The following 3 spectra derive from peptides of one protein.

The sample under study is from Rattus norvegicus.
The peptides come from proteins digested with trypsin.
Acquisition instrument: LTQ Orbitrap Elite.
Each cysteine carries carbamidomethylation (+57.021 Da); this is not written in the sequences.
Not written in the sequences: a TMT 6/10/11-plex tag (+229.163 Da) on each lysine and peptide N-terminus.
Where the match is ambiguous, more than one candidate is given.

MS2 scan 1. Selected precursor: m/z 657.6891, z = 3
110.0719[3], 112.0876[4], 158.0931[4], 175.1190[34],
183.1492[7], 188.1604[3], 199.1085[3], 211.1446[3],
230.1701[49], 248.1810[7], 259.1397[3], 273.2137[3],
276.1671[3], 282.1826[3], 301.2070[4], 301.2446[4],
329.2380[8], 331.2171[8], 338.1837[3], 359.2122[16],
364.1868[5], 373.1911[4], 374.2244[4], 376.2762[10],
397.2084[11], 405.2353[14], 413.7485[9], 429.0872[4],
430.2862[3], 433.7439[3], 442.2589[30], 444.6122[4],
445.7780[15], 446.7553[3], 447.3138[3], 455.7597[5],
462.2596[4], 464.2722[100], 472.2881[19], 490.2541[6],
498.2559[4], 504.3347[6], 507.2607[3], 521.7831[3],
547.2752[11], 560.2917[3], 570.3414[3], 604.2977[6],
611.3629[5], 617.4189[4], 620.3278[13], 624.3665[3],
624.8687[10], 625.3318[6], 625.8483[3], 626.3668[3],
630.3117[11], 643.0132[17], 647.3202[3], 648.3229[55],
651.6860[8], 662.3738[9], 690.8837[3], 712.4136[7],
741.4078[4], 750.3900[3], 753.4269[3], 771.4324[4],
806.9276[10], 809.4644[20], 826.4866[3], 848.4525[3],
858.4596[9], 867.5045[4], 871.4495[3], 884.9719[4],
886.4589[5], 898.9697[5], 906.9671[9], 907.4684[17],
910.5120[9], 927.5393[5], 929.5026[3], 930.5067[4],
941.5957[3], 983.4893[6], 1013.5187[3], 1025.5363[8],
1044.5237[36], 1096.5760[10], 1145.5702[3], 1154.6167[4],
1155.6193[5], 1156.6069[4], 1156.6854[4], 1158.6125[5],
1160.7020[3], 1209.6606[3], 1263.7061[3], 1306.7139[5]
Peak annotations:
- 175.12: y1+ +R
- 276.17: y2+ +T
- 472.29: y4+ +PV
- 826.49: y7+ +PTR
- 413.75: y7++
- 927.54: y8+ +T
- 464.27: y8++
- 521.78: y9++ +D
- 662.37: y12++ +PLA
- 741.41: y14++ +GT
- 806.93: y15++ +M
- 359.21: b1+ +E
- 490.25: b2+ +M
- 547.28: b3+ +G
- 648.32: b4+ +T
- 858.46: b6+ +PL
- 929.50: b7+ +A
- 1044.52: b8+ +D
- 1145.57: b9+ +T
- 750.39: b12++ +PTR
- 848.45: b14++ +PV
- 898.97: b15++ +T
- 158.09: y1-NH3+
- 259.14: y2-NH3+
- 611.36: y5-NH3+
- 712.41: y6-NH3+
- 809.46: y7-NH3+
- 405.24: y7-NH3++
- 910.51: y8-NH3+
- 455.76: y8-NH3++
- 1025.54: y9-NH3+
- 1096.58: y10-NH3+
- 1209.66: y11-NH3+
- 1306.71: y12-NH3+
- 630.31: b4-H2O+
- 331.22: a1+
- 462.26: a2+
- 620.33: a4+
- 651.69: p-H2O+++
- 183.15: int PL-CO
- 199.11: int TP
- 211.14: int PL
- 282.18: int PLA
- 397.21: int PLAD
- 498.26: int PLADT
- 112.09: immonium R-NH3
- 230.17: intact tag
Likeliest peptide: EMGTPLADTPTRPVTR
Probability correct: 0.99

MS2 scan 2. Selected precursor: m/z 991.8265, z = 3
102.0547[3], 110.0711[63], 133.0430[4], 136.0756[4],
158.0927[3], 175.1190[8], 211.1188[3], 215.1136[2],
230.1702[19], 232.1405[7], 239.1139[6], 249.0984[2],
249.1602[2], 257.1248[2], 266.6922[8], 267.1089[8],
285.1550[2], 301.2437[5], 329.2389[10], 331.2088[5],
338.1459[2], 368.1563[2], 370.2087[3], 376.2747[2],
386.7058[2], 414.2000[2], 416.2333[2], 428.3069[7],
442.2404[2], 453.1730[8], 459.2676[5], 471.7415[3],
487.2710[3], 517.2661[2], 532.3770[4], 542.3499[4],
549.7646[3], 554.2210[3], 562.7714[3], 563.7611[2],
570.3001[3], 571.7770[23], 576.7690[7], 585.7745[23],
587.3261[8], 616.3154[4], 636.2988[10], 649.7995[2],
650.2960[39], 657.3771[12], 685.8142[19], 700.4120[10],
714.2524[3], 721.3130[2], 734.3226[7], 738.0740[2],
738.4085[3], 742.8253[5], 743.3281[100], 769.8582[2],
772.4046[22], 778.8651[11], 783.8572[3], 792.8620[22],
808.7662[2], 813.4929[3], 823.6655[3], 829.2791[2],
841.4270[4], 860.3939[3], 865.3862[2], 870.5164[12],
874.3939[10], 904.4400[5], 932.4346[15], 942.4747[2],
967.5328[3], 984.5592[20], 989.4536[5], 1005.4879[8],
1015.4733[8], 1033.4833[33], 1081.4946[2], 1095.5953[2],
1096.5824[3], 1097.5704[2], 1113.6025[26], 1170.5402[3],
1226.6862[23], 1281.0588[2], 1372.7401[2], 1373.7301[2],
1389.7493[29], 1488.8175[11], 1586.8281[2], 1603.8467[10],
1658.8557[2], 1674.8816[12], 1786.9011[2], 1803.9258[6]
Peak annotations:
- 175.12: y1+ +R
- 232.14: y2+ +G
- 331.21: y3+ +V
- 459.27: y4+ +Q
- 587.33: y5+ +Q
- 700.41: y6+ +I
- 813.49: y7+ +I
- 870.52: y8+ +G
- 984.56: y9+ +N
- 1113.60: y10+ +E
- 1226.69: y11+ +I
- 1389.75: y12+ +Y
- 1488.82: y13+ +V
- 1603.85: y14+ +D
- 1674.88: y15+ +A
- 1803.93: y16+ +E
- 329.24: b1+ +V
- 428.31: b2+ +V
- 542.35: b3+ +N
- 657.38: b4+ +D
- 772.40: b5+ +D
- 932.43: b6+ +C
- 1033.48: b7+ +T
- 1170.54: b8+ +H
- 585.77: b8++
- 650.30: b9++ +E
- 685.81: b10++ +A
- 743.33: b11++ +D
- 792.86: b12++ +V
- 874.39: b13++ +Y
- 158.09: y1-NH3+
- 215.11: y2-NH3+
- 442.24: y4-NH3+
- 570.30: y5-NH3+
- 967.53: y9-NH3+
- 1095.60: y10-H2O+
- 1096.58: y10-NH3+
- 1586.83: y14-NH3+
- 1786.90: y16-NH3+
- 1015.47: b7-H2O+
- 576.77: b8-H2O++
- 734.32: b11-H2O++
- 783.86: b12-H2O++
- 865.39: b13-H2O++
- 301.24: a1+
- 904.44: a6+
- 1005.49: a7+
- 211.12: int TH-CO
- 239.11: int TH
- 249.10: int HE-H2O
- 257.12: int QQ
- 267.11: int HE
- 285.16: int NGI
- 338.15: int HEA
- 368.16: int THE
- 370.21: int IQQ
- 414.20: int IENG
- 453.17: int HEAD
- 102.05: immonium E
- 110.07: immonium H
- 133.04: immonium C(cam)
- 136.08: immonium Y
- 230.17: intact tag
Likeliest peptide: VVNDDCTHEADVYIENGIIQQVGR
Probability correct: 0.99

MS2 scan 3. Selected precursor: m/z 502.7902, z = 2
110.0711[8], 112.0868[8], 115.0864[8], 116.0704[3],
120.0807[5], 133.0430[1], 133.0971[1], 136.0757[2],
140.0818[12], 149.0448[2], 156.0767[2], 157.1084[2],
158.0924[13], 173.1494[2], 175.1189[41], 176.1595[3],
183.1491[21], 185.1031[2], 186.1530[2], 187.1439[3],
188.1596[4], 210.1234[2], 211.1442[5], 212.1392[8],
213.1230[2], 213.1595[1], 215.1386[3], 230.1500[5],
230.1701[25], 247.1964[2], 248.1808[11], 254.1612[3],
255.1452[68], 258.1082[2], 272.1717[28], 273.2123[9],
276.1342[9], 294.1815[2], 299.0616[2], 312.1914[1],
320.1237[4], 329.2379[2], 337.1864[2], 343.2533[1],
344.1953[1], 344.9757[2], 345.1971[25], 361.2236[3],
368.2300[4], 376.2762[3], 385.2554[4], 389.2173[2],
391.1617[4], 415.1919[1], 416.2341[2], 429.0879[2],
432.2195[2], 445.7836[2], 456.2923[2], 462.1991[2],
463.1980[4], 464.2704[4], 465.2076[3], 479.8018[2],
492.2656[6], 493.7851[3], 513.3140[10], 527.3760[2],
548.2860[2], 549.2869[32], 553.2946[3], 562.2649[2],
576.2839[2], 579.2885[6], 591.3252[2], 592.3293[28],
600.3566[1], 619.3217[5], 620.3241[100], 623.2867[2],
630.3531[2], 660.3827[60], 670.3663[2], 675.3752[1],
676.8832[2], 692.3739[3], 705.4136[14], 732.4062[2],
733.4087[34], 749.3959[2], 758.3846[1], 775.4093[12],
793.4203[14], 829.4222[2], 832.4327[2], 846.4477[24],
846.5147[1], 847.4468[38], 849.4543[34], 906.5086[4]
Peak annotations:
- 175.12: y1+ +R
- 272.17: y2+ +P
- 385.26: y3+ +I
- 456.29: y4+ +A
- 513.31: y5+ +G
- 660.38: y6+ +F
- 345.20: b1+ +D
- 492.27: b2+ +F
- 549.29: b3+ +G
- 620.32: b4+ +A
- 733.41: b5+ +I
- 157.11: y1-H2O+
- 158.09: y1-NH3+
- 254.16: y2-H2O+
- 255.15: y2-NH3+
- 368.23: y3-NH3+
- 464.27: a2+
- 592.33: a4+
- 705.41: a5+
- 493.79: p-H2O++
- 183.15: int IP-CO
- 211.14: int IP
- 276.13: int FGA
- 389.22: int FGAI
- 112.09: immonium R-NH3
- 120.08: immonium F
- 230.17: intact tag
Likeliest peptide: DFGAIPR
Probability correct: 0.99

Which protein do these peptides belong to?
Dihydropyrimidinase-related protein 5 (Dpysl5, Q9JHU0).

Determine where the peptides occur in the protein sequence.
VVNDDCTHEADVYIENGIIQQVGR (17-40), DFGAIPR (183-189), EMGTPLADTPTRPVTR (506-521).

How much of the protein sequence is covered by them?
The peptides cover 47 of the 564 residues, i.e. 8%.